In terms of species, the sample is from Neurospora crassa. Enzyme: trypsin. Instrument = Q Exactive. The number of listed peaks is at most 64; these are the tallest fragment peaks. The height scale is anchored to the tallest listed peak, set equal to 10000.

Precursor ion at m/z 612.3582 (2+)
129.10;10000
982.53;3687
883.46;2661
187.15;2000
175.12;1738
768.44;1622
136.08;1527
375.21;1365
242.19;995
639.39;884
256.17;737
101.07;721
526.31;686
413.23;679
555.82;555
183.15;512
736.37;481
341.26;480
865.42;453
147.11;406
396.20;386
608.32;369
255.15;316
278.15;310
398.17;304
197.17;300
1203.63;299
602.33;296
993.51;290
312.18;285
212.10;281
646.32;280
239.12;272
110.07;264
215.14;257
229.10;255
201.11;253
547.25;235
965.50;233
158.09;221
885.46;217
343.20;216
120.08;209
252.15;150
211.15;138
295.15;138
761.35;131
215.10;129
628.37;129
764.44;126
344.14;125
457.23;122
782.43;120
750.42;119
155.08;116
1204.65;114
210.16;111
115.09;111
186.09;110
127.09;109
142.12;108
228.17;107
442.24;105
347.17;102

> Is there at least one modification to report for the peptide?
Nope.

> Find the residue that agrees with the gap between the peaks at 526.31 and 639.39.
That is a gap of 113.08, so it matches leucine or isoleucine (L/I) (residue mass 113.08).

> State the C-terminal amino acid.
R (arginine).

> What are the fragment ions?
y1 175.12, y2 312.18, y3 413.23, y4 526.31, y5 639.39, y6 768.44, y7 883.46, y7 2+ 442.24, y8 982.53, y9 2+ 555.82, b2 242.19, b3 341.26, y1-NH3 158.09, y2-NH3 295.15, y3-NH3 396.20, y8-NH3 965.50, KVD internal 343.20, VDE internal 344.14, VDEL internal 457.23, imm. H 110.07

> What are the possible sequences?
IKVDELITHR
Estimated confidence: near certain

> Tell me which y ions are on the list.
y1, y2, y3, y4, y5, y6, y7, y8 and y9.

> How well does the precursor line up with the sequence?
The error is -1.2 ppm, given a calculated m/z of 612.3590.